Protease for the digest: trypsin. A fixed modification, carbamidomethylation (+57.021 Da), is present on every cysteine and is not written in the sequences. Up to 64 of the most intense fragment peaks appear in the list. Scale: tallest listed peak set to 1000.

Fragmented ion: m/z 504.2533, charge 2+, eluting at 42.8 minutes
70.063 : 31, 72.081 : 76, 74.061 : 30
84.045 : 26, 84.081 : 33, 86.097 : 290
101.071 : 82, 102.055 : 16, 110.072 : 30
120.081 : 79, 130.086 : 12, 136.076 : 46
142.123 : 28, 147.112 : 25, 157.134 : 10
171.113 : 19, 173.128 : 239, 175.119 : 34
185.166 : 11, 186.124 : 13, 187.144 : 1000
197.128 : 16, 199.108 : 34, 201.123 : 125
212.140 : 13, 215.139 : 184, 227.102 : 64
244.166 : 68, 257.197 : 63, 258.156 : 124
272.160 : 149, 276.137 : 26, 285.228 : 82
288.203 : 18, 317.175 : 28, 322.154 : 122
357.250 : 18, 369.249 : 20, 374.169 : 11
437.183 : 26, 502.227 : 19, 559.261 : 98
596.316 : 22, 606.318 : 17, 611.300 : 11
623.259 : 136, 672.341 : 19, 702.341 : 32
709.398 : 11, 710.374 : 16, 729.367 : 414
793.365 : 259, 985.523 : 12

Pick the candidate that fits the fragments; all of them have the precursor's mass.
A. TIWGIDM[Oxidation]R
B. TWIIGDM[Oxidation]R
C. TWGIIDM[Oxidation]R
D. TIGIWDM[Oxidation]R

TIGIWDM[Oxidation]R, option D. Matched b and y ions per candidate: 5 for A, 3 for B, 3 for C and 7 for D.

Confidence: confident
What each peak is:
74.061	a1
86.097	Imm-L/I
171.113	IG internal
175.119	y1
187.144	a2
197.128	b2-H2O
215.139	b2
244.166	a3
258.156	y2-CH4SO
272.160	b3
322.154	y2
437.183	y3
559.261	y4-CH4SO
623.259	y4
672.341	y5-CH4SO
729.367	y6-CH4SO
793.365	y6